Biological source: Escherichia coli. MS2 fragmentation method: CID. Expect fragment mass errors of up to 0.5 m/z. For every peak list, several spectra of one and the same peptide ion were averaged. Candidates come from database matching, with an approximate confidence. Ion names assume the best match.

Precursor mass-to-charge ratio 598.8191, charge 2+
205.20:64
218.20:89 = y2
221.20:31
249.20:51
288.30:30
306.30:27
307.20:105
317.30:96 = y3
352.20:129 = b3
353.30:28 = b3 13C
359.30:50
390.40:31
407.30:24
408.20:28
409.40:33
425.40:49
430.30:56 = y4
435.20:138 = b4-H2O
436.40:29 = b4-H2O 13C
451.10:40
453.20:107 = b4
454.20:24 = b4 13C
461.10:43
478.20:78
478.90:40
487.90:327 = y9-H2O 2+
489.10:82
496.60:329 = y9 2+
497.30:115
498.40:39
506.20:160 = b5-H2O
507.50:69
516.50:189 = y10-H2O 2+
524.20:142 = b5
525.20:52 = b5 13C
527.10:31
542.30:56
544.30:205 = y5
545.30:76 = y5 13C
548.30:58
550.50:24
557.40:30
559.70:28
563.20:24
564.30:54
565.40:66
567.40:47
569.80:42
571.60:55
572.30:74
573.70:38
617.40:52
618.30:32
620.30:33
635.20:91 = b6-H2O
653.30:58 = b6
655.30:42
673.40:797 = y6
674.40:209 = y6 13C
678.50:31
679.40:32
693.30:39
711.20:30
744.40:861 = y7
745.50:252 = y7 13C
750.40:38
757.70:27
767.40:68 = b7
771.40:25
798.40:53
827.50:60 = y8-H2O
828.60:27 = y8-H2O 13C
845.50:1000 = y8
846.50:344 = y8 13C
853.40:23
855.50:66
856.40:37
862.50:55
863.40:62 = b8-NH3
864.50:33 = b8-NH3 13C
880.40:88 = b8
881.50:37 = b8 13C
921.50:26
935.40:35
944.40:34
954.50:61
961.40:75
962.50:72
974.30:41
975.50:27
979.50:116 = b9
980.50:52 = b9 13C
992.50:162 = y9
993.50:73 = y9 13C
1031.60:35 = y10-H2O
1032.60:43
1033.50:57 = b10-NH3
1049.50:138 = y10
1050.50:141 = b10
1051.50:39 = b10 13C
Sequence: FGFTAENIVAK, 0.99
Modified residues: none; Formula: C56H85N13O16; Calculated monoisotopic mass: 1195.6237 Da; Matched intensity: 72%; Bond coverage: 10 of 10; Taxon: Escherichia coli